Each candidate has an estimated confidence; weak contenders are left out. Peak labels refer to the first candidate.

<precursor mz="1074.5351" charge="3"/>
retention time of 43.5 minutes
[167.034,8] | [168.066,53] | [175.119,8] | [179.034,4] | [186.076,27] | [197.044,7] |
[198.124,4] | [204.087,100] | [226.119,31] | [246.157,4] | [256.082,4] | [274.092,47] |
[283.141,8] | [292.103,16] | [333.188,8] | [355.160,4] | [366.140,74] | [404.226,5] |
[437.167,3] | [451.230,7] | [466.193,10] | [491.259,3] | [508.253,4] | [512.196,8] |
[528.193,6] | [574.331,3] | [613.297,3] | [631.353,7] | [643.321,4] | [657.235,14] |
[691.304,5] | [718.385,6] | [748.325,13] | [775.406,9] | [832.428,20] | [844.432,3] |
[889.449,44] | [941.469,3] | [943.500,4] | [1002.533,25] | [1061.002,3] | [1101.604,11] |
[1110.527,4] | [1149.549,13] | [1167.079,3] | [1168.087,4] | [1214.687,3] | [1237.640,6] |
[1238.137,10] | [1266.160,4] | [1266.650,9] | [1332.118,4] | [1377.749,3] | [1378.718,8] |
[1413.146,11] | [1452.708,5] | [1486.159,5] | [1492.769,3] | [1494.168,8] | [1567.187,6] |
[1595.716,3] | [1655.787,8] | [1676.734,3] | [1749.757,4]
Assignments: y1 +R = 175.119; y2 +A = 246.157; y3 +S = 333.188; y4 +A = 404.226; y6 +GL = 574.331; y7 +G = 631.353; y8 +S = 718.385; y9 +G = 775.406; y10 +G = 832.428; y11 +G = 889.449; y12 +I = 1002.533; y13 +V = 1101.604; y14 +L = 1214.687; y15 +Y = 1377.749; y16 +D = 1492.769; y27++ = 1237.640; y28++ +G = 1266.160; b4 = 466.193; b6 +PQ = 691.304; b7 +G = 748.325; b11 = 1110.527; internal PQG = 283.141; internal EPQ = 355.160; internal ASYD = 437.167; internal PQPQ = 451.230; internal PPPAAG = 491.259; internal PQPQG = 508.253; y27++ isotope = 1238.137; y28++ isotope = 1266.650
Proposed peptide: [Gln->pyro-Glu]-QEPQPQGPPPAAGAVASYDYLVIGGGSGGLASAR - high, 99%
Modified residues: cyclisation to pyroglutamate on the N-terminus
Precursor error: +1.4 ppm
Intensity explained: 33%
Cleavages seen: 19 of 33
Precursor neutral mass: 3220.583 Da

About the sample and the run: The protease here was trypsin. These are HCD spectra.